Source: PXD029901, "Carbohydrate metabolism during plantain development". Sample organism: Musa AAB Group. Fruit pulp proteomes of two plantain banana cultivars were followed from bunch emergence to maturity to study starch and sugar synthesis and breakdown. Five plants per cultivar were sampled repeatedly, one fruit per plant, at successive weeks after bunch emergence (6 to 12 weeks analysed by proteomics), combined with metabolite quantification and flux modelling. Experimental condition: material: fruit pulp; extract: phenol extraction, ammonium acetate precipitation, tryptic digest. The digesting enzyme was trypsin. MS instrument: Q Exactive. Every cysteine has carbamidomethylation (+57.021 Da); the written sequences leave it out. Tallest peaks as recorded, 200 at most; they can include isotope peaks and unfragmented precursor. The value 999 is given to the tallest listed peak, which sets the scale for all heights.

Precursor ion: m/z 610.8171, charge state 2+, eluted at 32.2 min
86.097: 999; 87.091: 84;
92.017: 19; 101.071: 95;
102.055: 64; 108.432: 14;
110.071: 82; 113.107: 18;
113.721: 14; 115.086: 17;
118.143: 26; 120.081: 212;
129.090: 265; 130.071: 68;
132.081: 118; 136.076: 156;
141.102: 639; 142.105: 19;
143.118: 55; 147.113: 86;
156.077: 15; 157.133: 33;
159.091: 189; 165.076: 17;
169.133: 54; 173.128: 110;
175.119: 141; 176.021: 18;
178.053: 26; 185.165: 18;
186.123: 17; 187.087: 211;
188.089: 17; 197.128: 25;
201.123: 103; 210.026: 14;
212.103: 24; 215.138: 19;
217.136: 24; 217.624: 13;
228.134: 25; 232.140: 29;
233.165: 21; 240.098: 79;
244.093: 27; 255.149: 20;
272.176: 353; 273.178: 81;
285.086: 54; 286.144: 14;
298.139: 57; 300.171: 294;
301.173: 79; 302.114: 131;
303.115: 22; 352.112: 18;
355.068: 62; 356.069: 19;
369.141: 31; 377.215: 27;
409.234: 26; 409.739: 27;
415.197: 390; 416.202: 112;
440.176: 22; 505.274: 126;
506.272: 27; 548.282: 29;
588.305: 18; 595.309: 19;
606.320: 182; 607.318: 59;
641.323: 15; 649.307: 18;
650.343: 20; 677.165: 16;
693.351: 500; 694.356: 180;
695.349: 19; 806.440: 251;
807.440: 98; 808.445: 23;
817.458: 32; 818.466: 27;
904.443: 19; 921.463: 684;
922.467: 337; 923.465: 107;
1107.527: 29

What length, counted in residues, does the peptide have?
It has 11 residues.

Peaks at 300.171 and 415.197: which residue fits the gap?
Observed difference: 115.026. Matching residue: aspartate (D). Residue mass: 115.027.

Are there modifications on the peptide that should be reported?
The answer is no.

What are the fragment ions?
- 175.119: y1
- 377.215: y3
- 505.274: y5
- 606.320: y6
- 693.351: y7
- 806.440: y8
- 921.463: y9
- 300.171: b2
- 415.197: b3
- 588.305: y6-H2O
- 904.443: y9-NH3
- 272.176: a2
- 173.128: int LS-CO
- 201.123: int LS
- 302.114: int WD
- 86.097: imm L/I
- 159.091: imm W
- 273.178: a2 isotope
- 301.173: b2 isotope
- 303.115: int WD isotope
- 416.202: b3 isotope
- 607.318: y6 isotope
- 694.356: y7 isotope
- 807.440: y8 isotope
- 808.445: y8 2nd isotope
- 922.467: y9 isotope
- 923.465: y9 2nd isotope

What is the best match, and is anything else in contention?
1) LWDLSTGATTR, firm